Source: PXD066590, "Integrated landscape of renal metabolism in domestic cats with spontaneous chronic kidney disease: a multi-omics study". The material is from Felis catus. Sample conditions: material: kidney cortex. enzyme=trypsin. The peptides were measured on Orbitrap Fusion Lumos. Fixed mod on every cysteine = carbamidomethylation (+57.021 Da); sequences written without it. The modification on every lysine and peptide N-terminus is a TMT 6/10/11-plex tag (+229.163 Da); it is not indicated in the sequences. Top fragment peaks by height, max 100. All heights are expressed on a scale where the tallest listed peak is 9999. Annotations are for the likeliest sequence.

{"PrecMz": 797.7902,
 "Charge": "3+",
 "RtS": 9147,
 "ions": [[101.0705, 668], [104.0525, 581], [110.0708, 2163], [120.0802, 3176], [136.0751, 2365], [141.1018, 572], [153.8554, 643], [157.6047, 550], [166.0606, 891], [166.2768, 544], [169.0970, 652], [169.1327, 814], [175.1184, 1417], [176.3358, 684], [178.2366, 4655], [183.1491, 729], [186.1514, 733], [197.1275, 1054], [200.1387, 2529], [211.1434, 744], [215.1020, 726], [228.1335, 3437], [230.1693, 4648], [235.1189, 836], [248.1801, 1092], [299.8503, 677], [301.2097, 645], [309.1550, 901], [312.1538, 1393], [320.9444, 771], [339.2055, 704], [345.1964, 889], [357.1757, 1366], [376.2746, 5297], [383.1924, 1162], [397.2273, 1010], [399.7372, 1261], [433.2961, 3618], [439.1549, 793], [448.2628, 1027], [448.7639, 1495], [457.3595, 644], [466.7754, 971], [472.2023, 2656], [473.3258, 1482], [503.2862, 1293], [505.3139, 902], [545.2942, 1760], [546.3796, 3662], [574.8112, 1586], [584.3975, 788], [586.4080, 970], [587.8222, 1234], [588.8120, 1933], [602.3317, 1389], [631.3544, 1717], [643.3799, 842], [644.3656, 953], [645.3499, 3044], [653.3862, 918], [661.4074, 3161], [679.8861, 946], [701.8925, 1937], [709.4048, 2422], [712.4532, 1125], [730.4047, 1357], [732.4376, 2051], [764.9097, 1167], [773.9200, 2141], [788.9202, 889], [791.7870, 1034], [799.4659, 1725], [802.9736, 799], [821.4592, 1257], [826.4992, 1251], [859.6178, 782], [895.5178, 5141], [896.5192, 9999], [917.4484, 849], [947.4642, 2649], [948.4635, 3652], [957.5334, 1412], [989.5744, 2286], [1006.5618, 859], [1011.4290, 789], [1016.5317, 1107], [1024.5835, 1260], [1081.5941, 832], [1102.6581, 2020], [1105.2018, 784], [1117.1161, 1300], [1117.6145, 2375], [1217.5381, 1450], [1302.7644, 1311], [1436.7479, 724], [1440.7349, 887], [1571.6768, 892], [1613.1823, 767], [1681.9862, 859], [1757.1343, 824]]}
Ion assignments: 175.1184 = y(1) +R, 732.4376 = y(6), 466.7754 = y(8) 2+ +SI, 989.5744 = y(9) +G, 1102.6581 = y(10) +L, 1302.7644 = y(12) +SI, 345.1964 = b(1) +D, 545.2942 = b(5) 2+, 588.8120 = b(6) 2+ +S, 645.3499 = b(7) 2+ +I, 701.8925 = b(8) 2+ +L, 730.4047 = b(9) 2+ +G, 773.9200 = b(10) 2+ +S, 643.3799 = y(12)-NH3 2+, 764.9097 = b(10)-H2O 2+, 821.4592 = b(11)-H2O 2+, 791.7870 = p-H2O 3+, 120.0802 = imm F, 230.1693 = cleaved tag
Best match: DEKEESILGSIPLLSFR (confidence 99%)
Mods: only the fixed ones | Theoretical neutral mass: 2390.3463 Da | Error: +1.0 ppm | Matched intensity: 22% | Backbone bonds with an ion: 9 of 16 | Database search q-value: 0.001 | From protein: Pleckstrin homology domain containing A6 (PLEKHA6, A0ABI7Z532) | Neutral mass: 2390.349 Da | Residues the ladder does not order: E2-E5, P12-F16